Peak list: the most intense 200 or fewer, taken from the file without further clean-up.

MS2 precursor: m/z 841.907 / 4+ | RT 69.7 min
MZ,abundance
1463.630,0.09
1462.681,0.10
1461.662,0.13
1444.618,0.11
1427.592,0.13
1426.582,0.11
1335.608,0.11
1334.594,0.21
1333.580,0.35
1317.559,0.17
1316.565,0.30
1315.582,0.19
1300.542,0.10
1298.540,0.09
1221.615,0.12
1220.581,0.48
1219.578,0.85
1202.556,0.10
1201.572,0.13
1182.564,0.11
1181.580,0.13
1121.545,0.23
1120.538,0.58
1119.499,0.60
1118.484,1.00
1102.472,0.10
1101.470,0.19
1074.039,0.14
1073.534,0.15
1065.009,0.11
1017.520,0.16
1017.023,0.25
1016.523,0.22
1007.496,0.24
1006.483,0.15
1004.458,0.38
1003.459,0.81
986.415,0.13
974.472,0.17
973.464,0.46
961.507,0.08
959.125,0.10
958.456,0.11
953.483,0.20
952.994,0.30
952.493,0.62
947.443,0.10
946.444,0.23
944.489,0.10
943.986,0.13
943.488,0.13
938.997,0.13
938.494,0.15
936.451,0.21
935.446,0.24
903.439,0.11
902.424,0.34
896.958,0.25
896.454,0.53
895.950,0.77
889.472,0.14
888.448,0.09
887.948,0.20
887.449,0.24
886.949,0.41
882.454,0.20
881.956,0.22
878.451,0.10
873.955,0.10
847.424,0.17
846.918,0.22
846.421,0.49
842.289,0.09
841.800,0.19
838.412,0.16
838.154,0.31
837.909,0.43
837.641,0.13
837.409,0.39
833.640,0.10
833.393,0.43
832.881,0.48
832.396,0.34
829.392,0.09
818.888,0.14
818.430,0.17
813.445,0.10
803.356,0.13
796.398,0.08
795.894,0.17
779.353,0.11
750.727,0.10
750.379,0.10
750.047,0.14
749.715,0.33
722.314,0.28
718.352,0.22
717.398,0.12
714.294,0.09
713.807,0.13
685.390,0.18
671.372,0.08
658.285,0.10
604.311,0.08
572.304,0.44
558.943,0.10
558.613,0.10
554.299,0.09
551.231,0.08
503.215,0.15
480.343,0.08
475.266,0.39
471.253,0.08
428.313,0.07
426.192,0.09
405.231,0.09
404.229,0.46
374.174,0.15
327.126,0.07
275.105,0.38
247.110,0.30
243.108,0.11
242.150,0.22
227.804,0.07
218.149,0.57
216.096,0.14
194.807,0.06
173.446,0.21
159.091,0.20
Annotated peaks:
mz,ion
218.149,y2 +AK
404.229,y3 +W
475.266,y4 +A
604.311,y5 +E
718.352,y6 +N
832.396,y7 +N
946.444,y8 +N
1003.459,y9 +G
1118.484,y10 +D
1333.580,y12 +NT
837.409,y15^2+ +VIQ
275.105,b2 +C(+58.01)L
374.174,b3 +V
503.215,b4 +E
803.356,b7 +KGD
902.424,b8 +V
973.464,b9 +A
1120.538,b10 +F
795.894,b14^2+
846.421,b15^2+ +T
895.950,b16^2+ +V
952.493,b17^2+ +I
1016.523,b18^2+ +Q
1073.534,b19^2+ +N
749.715,b20^3+ +T
1181.580,b21^2+ +D
986.415,y9-NH3
1101.470,y10-NH3
551.231,y10-NH3^2+
1315.582,y12-H2O
1316.565,y12-NH3
658.285,y12-H2O^2+
1444.618,y13-NH3
722.314,y13-H2O^2+
779.353,y14-NH3^2+
1065.009,y19-NH3^2+
1201.572,b11-H2O
1202.556,b11-NH3
886.949,b16-H2O^2+
943.488,b17-H2O^2+
247.110,a2
837.641,p-NH3^4+
216.096,internal-NT
242.150,internal-IQ
243.108,internal-QN
471.253,internal-VKDQ
159.091,Imm-W
405.231,y3 isotope
750.047,b20^3+ isotope
750.379,b20^3+ 2nd isotope
796.398,b14^2+ isotope
837.909,y15^2+ isotope
838.412,y15^2+ 2nd isotope
846.918,b15^2+ isotope
847.424,b15^2+ 2nd isotope
887.449,b16-H2O^2+ isotope
887.948,b16-H2O^2+ 2nd isotope
888.448,b16-H2O^2+ 3rd isotope
896.454,b16^2+ isotope
896.958,b16^2+ 2nd isotope
943.986,b17-H2O^2+ isotope
944.489,b17-H2O^2+ 2nd isotope
947.443,y8 isotope
952.994,b17^2+ isotope
974.472,b9 isotope
1004.458,y9 isotope
1017.023,b18^2+ isotope
1017.520,b18^2+ 2nd isotope
1074.039,b19^2+ isotope
1102.472,y10-NH3 isotope
1121.545,b10 isotope
1317.559,y12-NH3 isotope
1334.594,y12 isotope
1335.608,y12 2nd isotope
Putative peptide: C(+58.01)LVEKGDVAFVKDQTVIQNTDGNNNEAWAK
Estimated confidence: confident
Modified residues: carboxymethylation on C1; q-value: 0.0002; Protein match: Serotransferrin (TF, Q29443); Protein positions: 549-578; Protein's organism: Bos taurus

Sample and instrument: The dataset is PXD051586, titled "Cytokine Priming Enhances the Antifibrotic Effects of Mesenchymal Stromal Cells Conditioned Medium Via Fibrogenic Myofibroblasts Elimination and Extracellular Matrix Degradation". The sample originates from Homo sapiens. Experimental condition: strain: adipose-derived mesenchymal stromal cells; material: conditioned medium; treatment: none (resting); extract: proteins retained on 3 kDa filter. Peptides were generated by digestion with trypsin. Acquired on Orbitrap Fusion.